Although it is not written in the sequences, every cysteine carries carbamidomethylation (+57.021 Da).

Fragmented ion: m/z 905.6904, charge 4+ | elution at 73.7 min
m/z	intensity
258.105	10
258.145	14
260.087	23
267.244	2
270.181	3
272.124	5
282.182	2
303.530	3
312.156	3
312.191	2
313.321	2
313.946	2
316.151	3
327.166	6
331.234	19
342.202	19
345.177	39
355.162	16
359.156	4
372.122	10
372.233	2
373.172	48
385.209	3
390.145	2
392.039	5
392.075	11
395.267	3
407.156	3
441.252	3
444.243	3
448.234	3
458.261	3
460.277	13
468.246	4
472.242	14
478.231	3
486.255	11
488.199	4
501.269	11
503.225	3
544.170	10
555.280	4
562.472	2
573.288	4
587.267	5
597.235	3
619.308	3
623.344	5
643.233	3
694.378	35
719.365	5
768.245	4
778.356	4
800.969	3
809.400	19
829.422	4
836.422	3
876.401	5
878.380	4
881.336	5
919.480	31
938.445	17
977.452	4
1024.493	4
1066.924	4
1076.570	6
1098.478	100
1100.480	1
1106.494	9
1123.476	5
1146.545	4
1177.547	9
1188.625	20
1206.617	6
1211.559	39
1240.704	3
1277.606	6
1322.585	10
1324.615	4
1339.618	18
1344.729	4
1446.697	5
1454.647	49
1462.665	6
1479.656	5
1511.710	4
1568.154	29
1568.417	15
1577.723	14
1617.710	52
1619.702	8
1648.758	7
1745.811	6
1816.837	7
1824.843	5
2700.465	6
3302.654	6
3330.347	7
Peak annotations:
internal SGI	258.15
internal DSG	260.09
internal GIV	270.18
internal IDS	316.15
y3	331.23
b3	342.20
internal KDE-H2O	355.16
internal TEQ	359.16
internal KDE	373.17
internal YDQ	407.16
a5	458.26
y4	460.28
b5-H2O	468.25
internal KDEV	472.24
internal AKYD	478.23
b5	486.26
internal TEQE	488.20
y5	623.34
y6	694.38
y7	809.40
y8	938.45
y9	1098.48
y10	1211.56
y11-NH3	1322.59
y11	1339.62
y12	1454.65
y13	1617.71
y14	1745.81
y15	1816.84
ID: LIDSGIVTEQEFKDEVAKYDQICEDAYELAK [99%]
Mods: only the fixed ones | Calculated mass: 3618.7287 Da | Bond coverage: 15 of 30 | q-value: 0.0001 | Source protein: 2-oxoglutarate dehydrogenase complex component E1 (A0A3Q0KF78) | Location: 527-557 | Neutral mass: 3618.732 Da | Order not shown by the fragments: L1-D3, S4-G5, I6-V16, L29-K31

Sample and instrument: Species of origin: Schistosoma mansoni. Conditions of this sample: material: esophageal fragment; time: adult, 45 days after mouse infection. For digestion, trypsin was used.